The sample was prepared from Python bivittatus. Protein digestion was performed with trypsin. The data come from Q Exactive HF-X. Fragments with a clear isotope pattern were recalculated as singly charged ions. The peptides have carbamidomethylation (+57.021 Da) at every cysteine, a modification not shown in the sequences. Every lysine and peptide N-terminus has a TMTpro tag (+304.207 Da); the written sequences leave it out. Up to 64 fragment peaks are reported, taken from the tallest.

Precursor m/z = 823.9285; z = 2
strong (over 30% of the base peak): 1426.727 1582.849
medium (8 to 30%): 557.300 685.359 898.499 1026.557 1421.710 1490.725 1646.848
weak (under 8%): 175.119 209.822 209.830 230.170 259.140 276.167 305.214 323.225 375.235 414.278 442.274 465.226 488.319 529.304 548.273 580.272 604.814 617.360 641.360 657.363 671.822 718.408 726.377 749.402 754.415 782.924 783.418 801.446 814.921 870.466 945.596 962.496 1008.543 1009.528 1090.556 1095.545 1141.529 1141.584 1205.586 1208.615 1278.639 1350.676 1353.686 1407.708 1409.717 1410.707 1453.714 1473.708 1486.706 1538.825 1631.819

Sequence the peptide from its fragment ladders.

Neutral mass 1645.842 Da (precursor m/z 823.9285, 2+).

y ions, from the C-terminus, starting at water plus a proton (19.018):
y1 175.119: +156.101 = R
y2 276.167: +101.048 = T
y3 375.235: +99.068 = V
y4 488.319: +113.084 = L/I
y5 617.360: +129.041 = E
y6 718.408: +101.048 = T
y8 962.496: +244.088 = a gap, perhaps D + E, or M(+15.99) + P
y9 1090.556: +128.060 = Q
y10 1205.586: +115.030 = D
Last y ion to MH+: 441.26 = H with the terminal +304.21

Here is the b series, read from the N-terminus and starting from a proton (1.007):
b1 442.274: +441.267 = H with the terminal +304.21
b2 557.300: +115.026 = D
b3 685.359: +128.059 = Q

So far the sequence reads HDQ(244.088 Da)TELVTR, with masses in place of the unread parts. Read L as L or I.

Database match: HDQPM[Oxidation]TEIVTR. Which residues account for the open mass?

PM[Oxidation] accounts for the 244.088 gap (calc. 244.088).
Calculated mass 1645.842 Da; observed 1645.842 Da.

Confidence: near certain
Fragment ions: 175.119 -> y_1 | 276.167 -> y_2 | 375.235 -> y_3 | 488.319 -> y_4 | 617.360 -> y_5 | 718.408 -> y_6 | 962.496 -> y_8 | 1090.556 -> y_9 | 1205.586 -> y_10 | 442.274 -> b_1 | 557.300 -> b_2 | 685.359 -> b_3 | 465.226 -> b_5²⁺ | 580.272 -> b_7²⁺ | 259.140 -> y_2-NH3 | 801.446 -> y_7-CH4SO | 898.499 -> y_8-CH4SO | 1026.557 -> y_9-CH4SO | 1141.584 -> y_10-CH4SO | 1095.545 -> b_7-CH4SO | 1141.529 -> b_7-H2O | 1208.615 -> b_8-CH4SO | 1353.686 -> b_9-H2O | 414.278 -> a_1 | 529.304 -> a_2 | 657.363 -> a_3 | 814.921 -> prec-H2O²⁺ | 1646.848 -> prec | 305.214 -> tag ion